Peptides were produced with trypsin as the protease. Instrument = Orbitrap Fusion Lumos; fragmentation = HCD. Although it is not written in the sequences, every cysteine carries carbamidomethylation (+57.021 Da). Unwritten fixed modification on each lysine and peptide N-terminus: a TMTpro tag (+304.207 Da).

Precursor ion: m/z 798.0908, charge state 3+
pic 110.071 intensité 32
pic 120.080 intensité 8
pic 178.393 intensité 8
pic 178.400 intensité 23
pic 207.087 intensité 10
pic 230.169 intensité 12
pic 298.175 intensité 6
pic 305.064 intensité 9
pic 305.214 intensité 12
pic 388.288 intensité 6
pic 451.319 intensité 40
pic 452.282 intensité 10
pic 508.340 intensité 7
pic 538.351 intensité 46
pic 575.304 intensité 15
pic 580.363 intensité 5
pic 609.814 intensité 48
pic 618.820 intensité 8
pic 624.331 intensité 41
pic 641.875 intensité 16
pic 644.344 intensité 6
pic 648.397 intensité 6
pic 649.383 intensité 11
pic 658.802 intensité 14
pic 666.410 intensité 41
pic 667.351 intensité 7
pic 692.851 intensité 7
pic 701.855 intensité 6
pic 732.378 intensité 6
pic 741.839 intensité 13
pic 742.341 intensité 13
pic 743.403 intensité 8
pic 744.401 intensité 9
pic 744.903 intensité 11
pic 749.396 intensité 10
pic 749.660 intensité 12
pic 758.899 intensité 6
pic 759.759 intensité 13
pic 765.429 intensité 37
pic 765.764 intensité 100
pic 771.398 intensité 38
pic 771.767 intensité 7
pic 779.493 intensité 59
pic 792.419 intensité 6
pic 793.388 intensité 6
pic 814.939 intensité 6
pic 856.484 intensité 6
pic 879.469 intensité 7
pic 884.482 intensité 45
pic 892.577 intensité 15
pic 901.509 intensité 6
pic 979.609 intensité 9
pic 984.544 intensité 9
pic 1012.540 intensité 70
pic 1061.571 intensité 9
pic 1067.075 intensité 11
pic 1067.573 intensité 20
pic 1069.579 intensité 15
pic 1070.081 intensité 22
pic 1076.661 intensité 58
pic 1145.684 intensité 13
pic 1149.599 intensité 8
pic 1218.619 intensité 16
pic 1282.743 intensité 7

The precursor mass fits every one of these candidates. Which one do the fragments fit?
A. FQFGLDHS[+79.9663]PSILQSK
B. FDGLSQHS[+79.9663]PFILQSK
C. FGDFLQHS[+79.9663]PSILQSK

The answer is FGDFLQHS[+79.9663]PSILQSK, option C. b and y ion matches: 12 for A, 7 for B and 15 for C.

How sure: 0.99
Assigned peaks: 765.764: precursor-H3PO4+++ M+1, 1012.540: b6, 779.493: y4, 1076.661: y7, 609.814: b8-H3PO4++, 538.351: y2, 884.482: b5, 666.410: y3, 624.331: b3, 451.319: y1, 771.398: b4, 765.429: precursor-H3PO4+++, 110.071: immonium H, 641.875: y9-H3PO4++, 1218.619: b8-H3PO4, 575.304: b7++, 892.577: y5, 658.802: b8++, 742.341: b10-H2O++ M+1, 741.839: b10-H2O++, 1145.684: y8-H3PO4, 305.214: cleaved tag, 649.383: y3-NH3, 452.282: b1, 984.544: a6, 979.609: y6, 305.064: internal HS[+79.9663], 120.080: immonium F, 1149.599: b7, 743.403: a4, 1282.743: y9-H3PO4, 856.484: a5, 298.175: internal PSI, 701.855: b10-H3PO4++, 792.419: precursor-NH3+++, 814.939: b12-H3PO4++, 648.397: y3-H2O